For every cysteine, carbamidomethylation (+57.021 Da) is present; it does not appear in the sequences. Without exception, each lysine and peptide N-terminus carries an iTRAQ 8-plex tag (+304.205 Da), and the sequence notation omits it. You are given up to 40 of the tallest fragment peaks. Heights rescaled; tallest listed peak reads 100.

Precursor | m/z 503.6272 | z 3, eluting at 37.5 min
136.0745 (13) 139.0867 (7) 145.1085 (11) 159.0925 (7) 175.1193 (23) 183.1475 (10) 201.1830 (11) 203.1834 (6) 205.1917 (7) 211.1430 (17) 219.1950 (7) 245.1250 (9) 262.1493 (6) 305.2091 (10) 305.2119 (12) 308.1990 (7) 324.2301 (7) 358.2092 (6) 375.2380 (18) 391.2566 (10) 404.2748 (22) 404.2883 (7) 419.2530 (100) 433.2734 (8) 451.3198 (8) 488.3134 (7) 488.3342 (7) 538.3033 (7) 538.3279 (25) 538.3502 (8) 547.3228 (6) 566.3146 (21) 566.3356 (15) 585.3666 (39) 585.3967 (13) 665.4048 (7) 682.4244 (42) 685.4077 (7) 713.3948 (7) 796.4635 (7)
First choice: NFFNPPIISR (0.90)
Mods: only the fixed ones | Theoretical neutral mass: 1507.8454 Da | Mass error: +9.5 ppm | Share of listed intensity explained: 65% | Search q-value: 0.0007
Fragment assignments:
- y1, 175.1193
- internal PI-CO, 183.1475
- internal PI, 211.1430
- y2-NH3, 245.1250
- y2, 262.1493
- intact tag, 305.2119
- y3-NH3, 358.2092
- y3, 375.2380
- a1, 391.2566
- b1, 419.2530
- y4, 488.3134
- a2, 538.3279
- b2, 566.3146
- y5, 585.3666
- y6-NH3, 665.4048
- y6, 682.4244
- a3, 685.4077
- b3, 713.3948
- y7, 796.4635

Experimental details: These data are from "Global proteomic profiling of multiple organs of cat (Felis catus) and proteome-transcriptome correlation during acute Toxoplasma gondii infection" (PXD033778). Material from Felis catus was analysed. Sample details: time: 7 days post-infection. Protein digestion was performed with trypsin. MS instrument: TripleTOF 5600.